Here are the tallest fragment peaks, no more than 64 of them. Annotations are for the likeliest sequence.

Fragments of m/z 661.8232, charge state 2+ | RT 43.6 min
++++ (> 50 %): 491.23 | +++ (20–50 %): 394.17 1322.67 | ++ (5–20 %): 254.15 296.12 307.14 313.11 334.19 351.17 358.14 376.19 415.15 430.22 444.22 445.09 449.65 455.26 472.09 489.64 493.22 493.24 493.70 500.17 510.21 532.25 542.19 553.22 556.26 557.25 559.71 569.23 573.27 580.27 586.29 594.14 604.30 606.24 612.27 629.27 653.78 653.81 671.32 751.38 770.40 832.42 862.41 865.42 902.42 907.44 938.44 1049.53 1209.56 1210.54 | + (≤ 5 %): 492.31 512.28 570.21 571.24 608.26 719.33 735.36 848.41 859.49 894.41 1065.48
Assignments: 307.14 (y2), 376.19 (y6 2+), 394.17 (y3), 491.23 (y4), 532.25 (y9-H2O 2+), 586.29 (y5-H2O), 604.30 (y5), 719.33 (b7), 751.38 (y6), 832.42 (b8), 862.41 (y7-NH3), 1209.56 (y11)
Potential peptides:
* LGADSQFIPSC(+57.02)K (99%)
Formula: C57H91N15O19S; Precursor mass error: -1.4 ppm; Intensity explained: 41%; Cleavages seen: 6 of 11; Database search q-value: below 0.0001; Observed mass: 1321.632 Da; Order not fixed by the main ion series: G2-Q6, C11-K12

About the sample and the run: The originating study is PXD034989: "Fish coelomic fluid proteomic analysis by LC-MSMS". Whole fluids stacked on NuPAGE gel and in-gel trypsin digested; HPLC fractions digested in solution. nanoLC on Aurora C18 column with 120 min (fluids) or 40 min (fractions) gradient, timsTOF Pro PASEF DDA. The protease used was trypsin. MS/MS acquired on timsTOF Pro.